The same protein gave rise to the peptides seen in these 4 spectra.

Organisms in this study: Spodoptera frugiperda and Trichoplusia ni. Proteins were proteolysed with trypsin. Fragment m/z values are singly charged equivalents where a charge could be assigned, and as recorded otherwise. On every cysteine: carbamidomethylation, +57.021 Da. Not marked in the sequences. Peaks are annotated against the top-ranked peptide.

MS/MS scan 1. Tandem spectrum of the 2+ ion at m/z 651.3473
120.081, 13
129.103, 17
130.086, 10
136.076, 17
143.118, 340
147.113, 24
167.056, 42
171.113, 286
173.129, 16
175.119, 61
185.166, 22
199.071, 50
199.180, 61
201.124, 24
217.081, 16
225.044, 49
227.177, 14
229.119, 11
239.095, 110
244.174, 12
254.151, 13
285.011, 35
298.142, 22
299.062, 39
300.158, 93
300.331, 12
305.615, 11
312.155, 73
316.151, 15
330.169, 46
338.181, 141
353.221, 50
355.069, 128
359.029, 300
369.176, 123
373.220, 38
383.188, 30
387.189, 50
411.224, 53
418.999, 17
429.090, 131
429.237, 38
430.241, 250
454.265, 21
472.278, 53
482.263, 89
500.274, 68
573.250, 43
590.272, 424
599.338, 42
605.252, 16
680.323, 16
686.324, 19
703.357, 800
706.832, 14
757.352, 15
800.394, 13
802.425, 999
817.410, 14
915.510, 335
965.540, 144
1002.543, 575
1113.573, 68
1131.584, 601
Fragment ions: 143.118 a2, 171.113 b2, 173.129 int(SL-CO), 175.119 y1, 199.071 int(ES-H2O), 201.124 int(SL), 217.081 int(ES), 229.119 int(VE), 298.142 int(VES-H2O), 300.158 b3, 312.155 int(ESL-H2O), 316.151 int(VES), 330.169 int(ESL), 369.176 b4-H2O, 373.220 y3, 387.189 b4, 429.237 int(VESL), 430.241 y4, 472.278 a5, 482.263 b5-H2O, 500.274 b5, 573.250 y5-NH3, 590.272 y5, 599.338 b6, 686.324 y6-NH3, 703.357 y6, 802.425 y7, 915.510 y8, 1002.543 y9, 1113.573 y10-H2O, 1131.584 y10
Putative peptide: AVESLVLCGPTR (0.99)

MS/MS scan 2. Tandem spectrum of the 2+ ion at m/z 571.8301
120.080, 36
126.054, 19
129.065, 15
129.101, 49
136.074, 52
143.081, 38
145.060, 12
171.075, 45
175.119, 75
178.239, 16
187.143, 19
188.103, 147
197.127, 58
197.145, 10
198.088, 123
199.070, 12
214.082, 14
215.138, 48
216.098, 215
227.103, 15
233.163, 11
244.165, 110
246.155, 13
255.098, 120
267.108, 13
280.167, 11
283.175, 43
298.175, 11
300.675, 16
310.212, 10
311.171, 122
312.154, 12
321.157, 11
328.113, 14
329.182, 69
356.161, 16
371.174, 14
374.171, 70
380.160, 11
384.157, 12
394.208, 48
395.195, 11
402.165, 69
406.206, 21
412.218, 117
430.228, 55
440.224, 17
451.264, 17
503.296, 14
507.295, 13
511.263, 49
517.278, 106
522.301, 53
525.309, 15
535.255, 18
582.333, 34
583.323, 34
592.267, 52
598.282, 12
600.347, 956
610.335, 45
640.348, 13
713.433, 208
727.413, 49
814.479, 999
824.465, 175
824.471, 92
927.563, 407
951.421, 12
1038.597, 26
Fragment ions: 175.119 y1, 187.143 int(TI-CO), 188.103 a2, 197.127 int(TI-H2O), 198.088 b2-H2O, 199.070 b2-NH3, 215.138 int(TI), 216.098 b2, 246.155 y2, 300.675 y6(2+), 311.171 b3-H2O, 312.154 b3-NH3, 329.182 b3, 412.218 b4-H2O, 430.228 b4, 503.296 y5, 525.309 b5-H2O, 582.333 y6-H2O, 583.323 y6-NH3, 600.347 y6, 713.433 y7, 814.479 y8, 927.563 y9
Putative peptide: NTITLPASVAR (0.99)

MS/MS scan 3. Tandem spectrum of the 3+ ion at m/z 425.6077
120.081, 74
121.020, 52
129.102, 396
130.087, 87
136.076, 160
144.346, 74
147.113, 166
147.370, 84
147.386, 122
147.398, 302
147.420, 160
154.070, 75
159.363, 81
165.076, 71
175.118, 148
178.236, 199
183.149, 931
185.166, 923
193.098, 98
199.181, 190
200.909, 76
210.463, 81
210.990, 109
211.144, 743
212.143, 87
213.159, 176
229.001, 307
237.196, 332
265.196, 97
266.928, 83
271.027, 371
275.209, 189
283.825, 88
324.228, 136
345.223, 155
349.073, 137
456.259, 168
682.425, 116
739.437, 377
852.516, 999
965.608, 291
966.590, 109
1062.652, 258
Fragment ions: 129.102 y1-H2O, 130.087 y1-NH3, 136.076 Imm-Y, 147.113 y1, 185.166 a2, 213.159 b2, 275.209 y2, 324.228 int(LPL), 739.437 y6, 852.516 y7, 965.608 y8, 1062.652 y9
Putative peptide: VLPLLTTYVKK (0.99)

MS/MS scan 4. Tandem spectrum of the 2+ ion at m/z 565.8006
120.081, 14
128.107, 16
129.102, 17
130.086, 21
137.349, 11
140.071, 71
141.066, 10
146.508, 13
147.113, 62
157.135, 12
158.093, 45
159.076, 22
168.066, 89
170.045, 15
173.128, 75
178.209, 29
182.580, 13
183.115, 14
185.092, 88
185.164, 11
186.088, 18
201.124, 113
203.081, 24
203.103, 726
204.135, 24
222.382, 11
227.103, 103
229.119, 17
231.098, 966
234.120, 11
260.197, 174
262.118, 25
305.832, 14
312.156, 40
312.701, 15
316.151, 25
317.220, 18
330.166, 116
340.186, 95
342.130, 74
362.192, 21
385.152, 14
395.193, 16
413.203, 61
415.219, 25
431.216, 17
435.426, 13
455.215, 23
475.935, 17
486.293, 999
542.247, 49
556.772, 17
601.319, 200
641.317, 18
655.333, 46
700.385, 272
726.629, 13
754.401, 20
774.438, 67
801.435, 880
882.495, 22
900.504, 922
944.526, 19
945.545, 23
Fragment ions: 129.102 y1-H2O, 130.086 y1-NH3, 147.113 y1, 173.128 int(VT-CO), 183.115 int(VT-H2O), 201.124 int(VT), 203.103 a2, 227.103 int(PE), 229.119 int(EV), 231.098 b2, 260.197 y2, 312.156 b3-H2O, 316.151 int(TVD), 330.166 b3, 340.186 int(PEI), 342.130 int(DPE), 413.203 b4-H2O, 415.219 int(VTVD), 431.216 b4, 455.215 int(DPEI), 486.293 y4, 601.319 y5, 700.385 y6, 801.435 y7, 882.495 y8-H2O, 900.504 y8
Putative peptide: TEVTVDPEIK (0.99)

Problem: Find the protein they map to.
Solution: Elongator complex protein 1 (LOC113503364, A0A7E5WLQ1, Trichoplusia ni).

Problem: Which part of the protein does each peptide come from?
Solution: TEVTVDPEIK (183-192), NTITLPASVAR (513-523), VLPLLTTYVKK (791-801), AVESLVLCGPTR (903-914).

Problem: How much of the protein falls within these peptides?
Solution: Coverage = 44/1273 residues = 3%.